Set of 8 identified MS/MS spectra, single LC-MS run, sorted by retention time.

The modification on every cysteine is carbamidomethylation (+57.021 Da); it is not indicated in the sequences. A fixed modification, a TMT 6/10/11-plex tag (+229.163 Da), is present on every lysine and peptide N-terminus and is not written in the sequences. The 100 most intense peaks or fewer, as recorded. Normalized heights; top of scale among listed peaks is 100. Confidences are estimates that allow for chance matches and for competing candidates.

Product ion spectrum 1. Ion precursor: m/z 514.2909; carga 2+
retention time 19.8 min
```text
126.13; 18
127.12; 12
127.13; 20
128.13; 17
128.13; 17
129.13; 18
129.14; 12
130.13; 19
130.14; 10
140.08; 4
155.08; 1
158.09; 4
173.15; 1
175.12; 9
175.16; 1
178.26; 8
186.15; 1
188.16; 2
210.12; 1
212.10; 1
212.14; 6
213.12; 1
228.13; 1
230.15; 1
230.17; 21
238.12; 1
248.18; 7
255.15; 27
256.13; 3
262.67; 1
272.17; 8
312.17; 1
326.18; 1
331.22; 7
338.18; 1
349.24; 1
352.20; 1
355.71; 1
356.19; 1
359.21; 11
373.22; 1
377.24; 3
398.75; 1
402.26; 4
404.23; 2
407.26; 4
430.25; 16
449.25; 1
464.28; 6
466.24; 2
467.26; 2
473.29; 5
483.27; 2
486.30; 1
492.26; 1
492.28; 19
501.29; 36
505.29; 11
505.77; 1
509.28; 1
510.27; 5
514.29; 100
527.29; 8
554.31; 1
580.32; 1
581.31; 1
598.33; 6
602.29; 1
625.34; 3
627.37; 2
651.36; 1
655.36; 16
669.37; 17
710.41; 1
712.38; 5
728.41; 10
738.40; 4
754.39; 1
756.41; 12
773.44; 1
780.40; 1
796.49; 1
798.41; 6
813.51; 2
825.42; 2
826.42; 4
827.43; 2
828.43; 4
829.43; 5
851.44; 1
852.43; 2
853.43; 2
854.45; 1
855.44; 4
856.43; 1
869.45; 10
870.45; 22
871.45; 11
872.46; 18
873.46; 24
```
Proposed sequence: EAAPGTPR
How sure: very high
Alternatives: none in contention
Mods: only the fixed ones
Calculated mass: 1026.5661 Da
Order not fixed by the main ion series: P4-G5
Fragment assignments: reporter ion at 126.13; reporter ion at 127.12; reporter ion at 127.13; reporter ion at 128.13; reporter ion at 128.13; reporter ion at 129.13; reporter ion at 129.14; reporter ion at 130.13; reporter ion at 130.14; internal PG at 155.08; y1-NH3 at 158.09; y1 at 175.12; whole tag at 230.17; internal PGT-H2O at 238.12; y2-NH3 at 255.15; internal PGT at 256.13; y2 at 272.17; y7-H2O^2+ at 326.18; a1 at 331.22; y3-NH3 at 356.19; b1 at 359.21; y3 at 373.22; a2 at 402.26; b2 at 430.25; a3 at 473.29; b3 at 501.29; precursor-H2O^2+ at 505.29; precursor-NH3^2+ at 505.77; y5-H2O at 509.28; y5-NH3 at 510.27; precursor^2+ at 514.29; y5 at 527.29; y6-NH3 at 581.31; a5 at 627.37; y7-H2O at 651.36; b5 at 655.36; y7 at 669.37; a6 at 728.41; b6-H2O at 738.40; b6 at 756.41

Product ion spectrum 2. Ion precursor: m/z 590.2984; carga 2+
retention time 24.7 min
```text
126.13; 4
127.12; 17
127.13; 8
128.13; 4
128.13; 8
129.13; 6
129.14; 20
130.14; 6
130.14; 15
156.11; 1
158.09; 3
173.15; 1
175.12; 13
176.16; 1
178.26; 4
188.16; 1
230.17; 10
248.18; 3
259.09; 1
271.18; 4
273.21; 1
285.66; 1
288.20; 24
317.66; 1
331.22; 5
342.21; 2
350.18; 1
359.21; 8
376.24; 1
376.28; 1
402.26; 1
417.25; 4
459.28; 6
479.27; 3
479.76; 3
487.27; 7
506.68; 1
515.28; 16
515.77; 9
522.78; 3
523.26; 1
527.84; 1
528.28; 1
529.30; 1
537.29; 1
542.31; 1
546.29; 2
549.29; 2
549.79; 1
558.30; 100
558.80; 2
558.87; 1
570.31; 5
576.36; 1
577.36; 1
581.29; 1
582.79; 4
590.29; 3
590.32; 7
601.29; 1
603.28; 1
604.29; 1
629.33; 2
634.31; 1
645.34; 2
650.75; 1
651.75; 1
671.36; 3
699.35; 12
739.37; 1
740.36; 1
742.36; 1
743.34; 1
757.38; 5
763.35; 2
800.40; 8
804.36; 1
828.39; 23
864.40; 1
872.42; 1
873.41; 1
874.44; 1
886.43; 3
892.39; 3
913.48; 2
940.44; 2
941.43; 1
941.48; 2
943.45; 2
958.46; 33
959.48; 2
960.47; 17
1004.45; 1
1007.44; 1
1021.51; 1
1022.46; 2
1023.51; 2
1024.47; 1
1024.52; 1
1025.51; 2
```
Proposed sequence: EQM(+15.99)EELR
How sure: very high
Alternatives: none in contention
Mods: oxidation on M3
Calculated mass: 1178.5804 Da
Order not fixed by the main ion series: none
Fragment assignments: reporter ion at 126.13; reporter ion at 127.12; reporter ion at 127.13; reporter ion at 128.13; reporter ion at 128.13; reporter ion at 129.13; reporter ion at 129.14; reporter ion at 130.14; reporter ion at 130.14; y1-NH3 at 158.09; y1 at 175.12; whole tag at 230.17; y2-NH3 at 271.18; y2 at 288.20; a1 at 331.22; b1 at 359.21; y3 at 417.25; a2 at 459.28; b2 at 487.27; y4-H2O at 528.28; y4 at 546.29; precursor-CH4SO^2+ at 558.30; precursor-CH4SO^2+ iso1 at 558.80; b3-CH4SO at 570.31; precursor-H2O^2+ at 581.29; precursor^2+ at 590.29; y5-CH4SO at 629.33; b3 at 634.31; b4-CH4SO at 699.35; y6-CH4SO at 757.38; b4 at 763.35; b5-CH4SO at 828.39; a5 at 864.40; b5 at 892.39; b6-CH4SO at 941.48

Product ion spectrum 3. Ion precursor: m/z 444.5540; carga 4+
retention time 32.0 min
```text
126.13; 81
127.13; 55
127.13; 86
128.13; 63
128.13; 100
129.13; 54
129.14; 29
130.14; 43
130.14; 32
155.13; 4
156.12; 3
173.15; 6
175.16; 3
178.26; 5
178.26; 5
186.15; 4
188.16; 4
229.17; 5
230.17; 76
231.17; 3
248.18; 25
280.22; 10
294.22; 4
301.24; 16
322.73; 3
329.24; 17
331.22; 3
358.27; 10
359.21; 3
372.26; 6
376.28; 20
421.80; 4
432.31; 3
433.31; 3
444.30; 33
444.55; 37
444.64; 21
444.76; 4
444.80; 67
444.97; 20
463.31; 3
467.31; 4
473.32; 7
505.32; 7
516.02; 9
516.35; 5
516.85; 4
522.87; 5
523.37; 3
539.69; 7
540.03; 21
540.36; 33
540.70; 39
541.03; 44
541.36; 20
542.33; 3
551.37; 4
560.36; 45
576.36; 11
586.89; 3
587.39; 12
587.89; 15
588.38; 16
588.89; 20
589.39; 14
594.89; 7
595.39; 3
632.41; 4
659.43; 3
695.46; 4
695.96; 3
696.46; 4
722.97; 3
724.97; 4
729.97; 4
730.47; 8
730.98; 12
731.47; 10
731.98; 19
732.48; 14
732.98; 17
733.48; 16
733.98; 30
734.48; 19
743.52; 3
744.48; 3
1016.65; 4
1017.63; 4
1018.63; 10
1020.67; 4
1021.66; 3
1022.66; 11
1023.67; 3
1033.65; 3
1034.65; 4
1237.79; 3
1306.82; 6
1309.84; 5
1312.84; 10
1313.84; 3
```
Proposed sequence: KGVVKAEK
How sure: high
Alternatives: none in contention
Mods: only the fixed ones
Calculated mass: 1774.1852 Da
Order not fixed by the main ion series: none
Fragment assignments: reporter ion at 126.13; reporter ion at 127.13; reporter ion at 127.13; reporter ion at 128.13; reporter ion at 128.13; reporter ion at 129.13; reporter ion at 129.14; reporter ion at 130.14; reporter ion at 130.14; whole tag at 230.17; whole tag iso1 at 231.17; b1^2+ at 294.22; b2^2+ at 322.73; y1-H2O at 358.27; b3^2+ at 372.26; y1 at 376.28; b4^2+ at 421.80; precursor^4+ at 444.55; precursor^4+ iso1 at 444.80; y4^2+ at 467.31; y2 at 505.32; y3 at 576.36; y7^2+ at 594.89; y7^2+ iso1 at 595.39; b3 at 743.52

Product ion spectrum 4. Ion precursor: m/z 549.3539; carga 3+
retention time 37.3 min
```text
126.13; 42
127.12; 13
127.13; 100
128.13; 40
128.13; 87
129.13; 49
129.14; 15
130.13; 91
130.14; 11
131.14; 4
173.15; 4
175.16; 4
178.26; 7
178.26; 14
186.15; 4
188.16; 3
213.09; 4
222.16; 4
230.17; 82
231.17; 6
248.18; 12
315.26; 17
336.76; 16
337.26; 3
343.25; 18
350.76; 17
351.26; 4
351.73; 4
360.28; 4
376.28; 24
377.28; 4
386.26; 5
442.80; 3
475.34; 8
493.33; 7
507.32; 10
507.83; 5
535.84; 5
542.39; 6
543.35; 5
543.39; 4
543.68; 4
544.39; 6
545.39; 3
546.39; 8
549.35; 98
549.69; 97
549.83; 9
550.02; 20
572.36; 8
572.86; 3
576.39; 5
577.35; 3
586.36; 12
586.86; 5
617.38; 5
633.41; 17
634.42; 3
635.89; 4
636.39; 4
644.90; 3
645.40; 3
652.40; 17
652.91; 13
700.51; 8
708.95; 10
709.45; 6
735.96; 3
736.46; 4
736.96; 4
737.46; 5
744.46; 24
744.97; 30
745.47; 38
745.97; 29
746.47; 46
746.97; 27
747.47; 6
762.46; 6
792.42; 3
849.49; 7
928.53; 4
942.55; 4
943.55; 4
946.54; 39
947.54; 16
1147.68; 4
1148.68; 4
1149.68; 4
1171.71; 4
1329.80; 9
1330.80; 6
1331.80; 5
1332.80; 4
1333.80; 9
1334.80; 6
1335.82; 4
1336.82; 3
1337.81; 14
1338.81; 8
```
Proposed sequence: IKPSEGTVK
How sure: very high
Alternatives: none in contention
Mods: only the fixed ones
Calculated mass: 1645.0383 Da
Order not fixed by the main ion series: none
Fragment assignments: reporter ion at 126.13; reporter ion at 127.12; reporter ion at 127.13; reporter ion at 128.13; reporter ion at 128.13; reporter ion at 129.13; reporter ion at 129.14; reporter ion at 130.13; reporter ion at 130.14; reporter ion at 131.14; whole tag at 230.17; whole tag iso1 at 231.17; a1 at 315.26; b1 at 343.25; b2^2+ at 350.76; b2^2+ iso1 at 351.26; y1 at 376.28; y1 iso1 at 377.28; b4^2+ at 442.80; y2 at 475.34; b5^2+ at 507.32; b5^2+ iso1 at 507.83; b6^2+ at 535.84; precursor-H2O^3+ at 543.35; precursor-H2O^3+ iso1 at 543.68; precursor^3+ at 549.35; precursor^3+ iso1 at 549.69; precursor^3+ iso2 at 550.02; y3 at 576.39; b7-H2O^2+ at 577.35; b7^2+ at 586.36; b7^2+ iso1 at 586.86; y4 at 633.41; y4 iso1 at 634.42; b8^2+ at 635.89; b8^2+ iso1 at 636.39; y8^2+ at 652.40; y8^2+ iso1 at 652.91; b2 at 700.51; y5 at 762.46; y6 at 849.49; y7-H2O at 928.53; y7 at 946.54; y7 iso1 at 947.54; b7 at 1171.71

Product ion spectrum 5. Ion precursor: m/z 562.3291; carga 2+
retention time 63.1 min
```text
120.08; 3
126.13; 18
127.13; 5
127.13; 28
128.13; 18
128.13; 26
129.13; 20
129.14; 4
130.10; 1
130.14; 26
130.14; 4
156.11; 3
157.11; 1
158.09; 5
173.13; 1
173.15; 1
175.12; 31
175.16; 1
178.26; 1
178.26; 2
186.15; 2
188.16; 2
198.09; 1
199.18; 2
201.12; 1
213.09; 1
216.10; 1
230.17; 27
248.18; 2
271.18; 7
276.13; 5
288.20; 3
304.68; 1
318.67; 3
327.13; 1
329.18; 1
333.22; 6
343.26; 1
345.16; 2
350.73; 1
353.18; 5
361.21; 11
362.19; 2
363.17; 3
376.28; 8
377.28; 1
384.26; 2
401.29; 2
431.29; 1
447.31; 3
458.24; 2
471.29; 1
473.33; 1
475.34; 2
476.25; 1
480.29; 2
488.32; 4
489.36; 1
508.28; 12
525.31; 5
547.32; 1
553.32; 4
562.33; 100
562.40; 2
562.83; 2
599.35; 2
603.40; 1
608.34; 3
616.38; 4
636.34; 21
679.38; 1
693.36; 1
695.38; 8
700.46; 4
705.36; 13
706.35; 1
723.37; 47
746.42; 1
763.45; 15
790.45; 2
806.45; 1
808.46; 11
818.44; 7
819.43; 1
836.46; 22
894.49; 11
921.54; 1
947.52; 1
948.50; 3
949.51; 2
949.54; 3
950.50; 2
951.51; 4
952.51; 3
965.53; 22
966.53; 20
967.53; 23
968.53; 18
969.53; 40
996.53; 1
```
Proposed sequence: MFQSLIR
How sure: very high
Alternatives: none in contention
Mods: only the fixed ones
Calculated mass: 1122.6422 Da
Order not fixed by the main ion series: none
Fragment assignments: imm F at 120.08; reporter ion at 126.13; reporter ion at 127.13; reporter ion at 127.13; reporter ion at 128.13; reporter ion at 128.13; reporter ion at 129.13; reporter ion at 129.14; reporter ion at 130.14; reporter ion at 130.14; y1-H2O at 157.11; y1-NH3 at 158.09; internal SL-CO at 173.13; y1 at 175.12; internal QS-H2O at 198.09; internal SL at 201.12; internal QS at 216.10; whole tag at 230.17; y2-NH3 at 271.18; internal FQ at 276.13; y2 at 288.20; internal QSL at 329.18; a1 at 333.22; internal FQS-H2O at 345.16; b1 at 361.21; internal FQS at 363.17; y3-NH3 at 384.26; y3 at 401.29; y4-NH3 at 471.29; internal FQSL at 476.25; a2 at 480.29; y4 at 488.32; b2 at 508.28; precursor-H2O^2+ at 553.32; precursor^2+ at 562.33; precursor^2+ iso1 at 562.83; y5-NH3 at 599.35; a3 at 608.34; y5 at 616.38; b3 at 636.34; a4 at 695.38; b4-H2O at 705.36; b4-NH3 at 706.35; b4 at 723.37; y6-NH3 at 746.42; y6 at 763.45; a5 at 808.46; b5-H2O at 818.44; b5-NH3 at 819.43; b5 at 836.46; a6 at 921.54; b6 at 949.54

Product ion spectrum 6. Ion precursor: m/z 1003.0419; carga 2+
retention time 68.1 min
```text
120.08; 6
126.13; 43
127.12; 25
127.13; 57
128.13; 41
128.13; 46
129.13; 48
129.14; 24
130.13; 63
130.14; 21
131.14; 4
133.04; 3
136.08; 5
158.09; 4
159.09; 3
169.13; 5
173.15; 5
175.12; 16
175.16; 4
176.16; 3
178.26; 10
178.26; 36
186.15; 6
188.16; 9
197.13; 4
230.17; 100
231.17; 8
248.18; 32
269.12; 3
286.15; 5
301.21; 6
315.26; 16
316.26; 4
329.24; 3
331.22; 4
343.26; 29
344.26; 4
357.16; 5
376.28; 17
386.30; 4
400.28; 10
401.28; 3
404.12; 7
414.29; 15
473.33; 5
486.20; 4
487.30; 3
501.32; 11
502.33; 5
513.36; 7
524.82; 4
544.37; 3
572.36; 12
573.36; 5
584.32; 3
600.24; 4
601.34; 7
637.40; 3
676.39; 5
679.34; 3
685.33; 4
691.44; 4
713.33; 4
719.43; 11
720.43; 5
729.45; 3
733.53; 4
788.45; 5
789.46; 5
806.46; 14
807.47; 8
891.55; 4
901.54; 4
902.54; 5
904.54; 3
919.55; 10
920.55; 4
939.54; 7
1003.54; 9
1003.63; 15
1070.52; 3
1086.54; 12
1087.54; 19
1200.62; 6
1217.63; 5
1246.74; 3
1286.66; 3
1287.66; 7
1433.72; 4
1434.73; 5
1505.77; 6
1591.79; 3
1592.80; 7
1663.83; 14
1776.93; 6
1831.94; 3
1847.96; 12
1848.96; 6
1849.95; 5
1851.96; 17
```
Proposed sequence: LASAFSLPVCENLAQR
How sure: very high
Alternatives: none in contention
Mods: only the fixed ones
Calculated mass: 2004.0665 Da
Order not fixed by the main ion series: P8-E11, L13-Q15
Fragment assignments: imm F at 120.08; reporter ion at 126.13; reporter ion at 127.12; reporter ion at 127.13; reporter ion at 128.13; reporter ion at 128.13; reporter ion at 129.13; reporter ion at 129.14; reporter ion at 130.13; reporter ion at 130.14; reporter ion at 131.14; imm C(cam) at 133.04; y1-NH3 at 158.09; y1 at 175.12; whole tag at 230.17; whole tag iso1 at 231.17; y2-NH3 at 286.15; a1 at 315.26; a1 iso1 at 316.26; b1 at 343.26; b1 iso1 at 344.26; internal PVC at 357.16; a2 at 386.30; internal CEN at 404.12; b2 at 414.29; a3 at 473.33; internal PVCE at 486.20; y4 at 487.30; b3 at 501.32; b3 iso1 at 502.33; a4 at 544.37; b4 at 572.36; b4 iso1 at 573.36; y5-NH3 at 584.32; internal PVCEN at 600.24; y5 at 601.34; a5 at 691.44; internal PVCENL at 713.33; b5 at 719.43; b5 iso1 at 720.43; b6-H2O at 788.45; b6-H2O iso1 at 789.46; b6 at 806.46; b6 iso1 at 807.47; a7 at 891.55; b7-H2O at 901.54; b7 at 919.55; b7 iso1 at 920.55; y9 at 1086.54; y11 at 1286.66; y12 at 1433.72; y12 iso1 at 1434.73; y14 at 1591.79

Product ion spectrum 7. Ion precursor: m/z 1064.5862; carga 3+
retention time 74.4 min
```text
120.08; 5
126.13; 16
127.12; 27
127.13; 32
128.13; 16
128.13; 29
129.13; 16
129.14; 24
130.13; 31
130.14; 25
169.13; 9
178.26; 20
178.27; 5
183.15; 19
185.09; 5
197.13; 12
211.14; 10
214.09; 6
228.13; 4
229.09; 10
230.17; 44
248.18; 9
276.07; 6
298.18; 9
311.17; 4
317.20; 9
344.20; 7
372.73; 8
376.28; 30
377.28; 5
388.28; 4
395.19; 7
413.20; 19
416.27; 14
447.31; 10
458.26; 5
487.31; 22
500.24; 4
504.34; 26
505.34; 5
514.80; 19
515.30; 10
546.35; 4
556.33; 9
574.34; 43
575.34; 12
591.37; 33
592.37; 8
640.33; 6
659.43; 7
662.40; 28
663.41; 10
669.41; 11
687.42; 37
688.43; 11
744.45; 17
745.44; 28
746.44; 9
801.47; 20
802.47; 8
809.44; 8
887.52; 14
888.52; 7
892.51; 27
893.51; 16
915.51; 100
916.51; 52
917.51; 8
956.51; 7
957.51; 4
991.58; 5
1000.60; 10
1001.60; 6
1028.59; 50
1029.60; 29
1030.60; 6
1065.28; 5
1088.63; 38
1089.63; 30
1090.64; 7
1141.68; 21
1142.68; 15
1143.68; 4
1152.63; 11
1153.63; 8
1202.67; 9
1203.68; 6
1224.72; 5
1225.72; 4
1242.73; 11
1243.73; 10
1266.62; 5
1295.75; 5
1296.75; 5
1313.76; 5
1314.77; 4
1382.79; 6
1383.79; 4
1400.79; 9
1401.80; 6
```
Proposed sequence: SVASIGGNIITASPISDLNPVFM(+15.99)ASGAK
How sure: very high
Alternatives: none in contention
Mods: oxidation on M23
Calculated mass: 3190.7313 Da
Order not fixed by the main ion series: P14-N19, P20-V21
Fragment assignments: imm F at 120.08; reporter ion at 126.13; reporter ion at 127.12; reporter ion at 127.13; reporter ion at 128.13; reporter ion at 128.13; reporter ion at 129.13; reporter ion at 129.14; reporter ion at 130.13; reporter ion at 130.14; internal PV-CO at 169.13; internal PI-CO at 183.15; internal SP at 185.09; internal PV at 197.13; internal PI at 211.14; internal NI at 228.13; internal GGN at 229.09; whole tag at 230.17; internal SPI at 298.18; internal NPV at 311.17; b1 at 317.20; internal PVF at 344.20; y1 at 376.28; y1 iso1 at 377.28; a2 at 388.28; internal PISD at 413.20; b2 at 416.27; y2 at 447.31; b3 at 487.31; y3 at 504.34; y3 iso1 at 505.34; a4 at 546.35; b4-H2O at 556.33; b4 at 574.34; b4 iso1 at 575.34; y4 at 591.37; y4 iso1 at 592.37; internal PISDLN at 640.33; a5 at 659.43; y5 at 662.40; y5 iso1 at 663.41; b5-H2O at 669.41; b5 at 687.42; b5 iso1 at 688.43; b6 at 744.45; y6-CH4SO at 745.44; y6-CH4SO iso1 at 746.44; b7 at 801.47; b7 iso1 at 802.47; y6 at 809.44; a8 at 887.52; a8 iso1 at 888.52; y7-CH4SO at 892.51; y7-CH4SO iso1 at 893.51; b8 at 915.51; b8 iso1 at 916.51; b8 iso2 at 917.51; y7 at 956.51; y7 iso1 at 957.51; y8-CH4SO at 991.58; a9 at 1000.60; a9 iso1 at 1001.60; b9 at 1028.59; b9 iso1 at 1029.60; b9 iso2 at 1030.60; y9-CH4SO at 1088.63; y9-CH4SO iso1 at 1089.63; y9-CH4SO iso2 at 1090.64; b10 at 1141.68; b10 iso1 at 1142.68; b10 iso2 at 1143.68; y9 at 1152.63; y9 iso1 at 1153.63; y10-CH4SO at 1202.67; y10-CH4SO iso1 at 1203.68; b11-H2O at 1224.72; b11-H2O iso1 at 1225.72; b11 at 1242.73; b11 iso1 at 1243.73; b12-H2O at 1295.75; b12-H2O iso1 at 1296.75; b12 at 1313.76; b12 iso1 at 1314.77; b13-H2O at 1382.79; b13-H2O iso1 at 1383.79; b13 at 1400.79; b13 iso1 at 1401.80

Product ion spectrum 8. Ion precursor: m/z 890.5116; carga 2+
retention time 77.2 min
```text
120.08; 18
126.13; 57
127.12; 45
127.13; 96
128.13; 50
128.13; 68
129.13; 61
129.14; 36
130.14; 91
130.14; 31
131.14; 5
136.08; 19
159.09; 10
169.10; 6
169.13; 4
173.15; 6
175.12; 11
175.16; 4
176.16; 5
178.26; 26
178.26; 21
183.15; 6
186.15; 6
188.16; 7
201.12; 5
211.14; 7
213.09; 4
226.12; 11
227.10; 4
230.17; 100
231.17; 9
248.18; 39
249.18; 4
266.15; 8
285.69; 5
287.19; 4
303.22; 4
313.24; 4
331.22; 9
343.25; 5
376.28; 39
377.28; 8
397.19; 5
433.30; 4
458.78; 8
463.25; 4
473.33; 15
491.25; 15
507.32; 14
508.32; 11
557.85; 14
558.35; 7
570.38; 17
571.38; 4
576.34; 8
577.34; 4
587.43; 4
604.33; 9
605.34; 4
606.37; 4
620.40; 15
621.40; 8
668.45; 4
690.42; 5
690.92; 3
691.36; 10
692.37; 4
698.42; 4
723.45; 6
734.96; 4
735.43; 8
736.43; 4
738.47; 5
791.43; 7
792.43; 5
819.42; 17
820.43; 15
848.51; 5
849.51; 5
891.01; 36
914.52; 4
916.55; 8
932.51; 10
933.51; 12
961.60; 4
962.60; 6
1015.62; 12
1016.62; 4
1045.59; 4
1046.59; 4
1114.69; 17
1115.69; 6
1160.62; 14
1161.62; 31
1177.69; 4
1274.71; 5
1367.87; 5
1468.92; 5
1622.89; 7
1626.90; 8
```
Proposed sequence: TCLSQLLDIMK
How sure: very high
Alternatives: none in contention
Mods: only the fixed ones
Calculated mass: 1779.0040 Da
Order not fixed by the main ion series: none
Fragment assignments: reporter ion at 126.13; reporter ion at 127.12; reporter ion at 127.13; reporter ion at 128.13; reporter ion at 128.13; reporter ion at 129.13; reporter ion at 129.14; reporter ion at 130.14; reporter ion at 130.14; reporter ion at 131.14; whole tag at 230.17; whole tag iso1 at 231.17; a1 at 303.22; b1 at 331.22; y1 at 376.28; y1 iso1 at 377.28; a2 at 463.25; b2 at 491.25; y2 at 507.32; a3 at 576.34; a3 iso1 at 577.34; b3 at 604.33; b3 iso1 at 605.34; y3 at 620.40; y3 iso1 at 621.40; b4 at 691.36; b4 iso1 at 692.37; y4 at 735.43; y4 iso1 at 736.43; a5 at 791.43; a5 iso1 at 792.43; b5 at 819.42; b5 iso1 at 820.43; y5 at 848.51; y5 iso1 at 849.51; b6 at 932.51; b6 iso1 at 933.51; y6 at 961.60; b7 at 1045.59; b7 iso1 at 1046.59; b8 at 1160.62

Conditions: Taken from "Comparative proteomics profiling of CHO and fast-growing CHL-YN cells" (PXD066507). The sample is from Cricetulus griseus. Sample conditions: tmt channels: CHO-K1-IgG cells, CHL-YN-IgG cells, lung tissue (triplicates); fraction: 24. The peptides come from proteins digested with trypsin. Note that the data were acquired on Orbitrap Fusion Lumos with HCD fragmentation.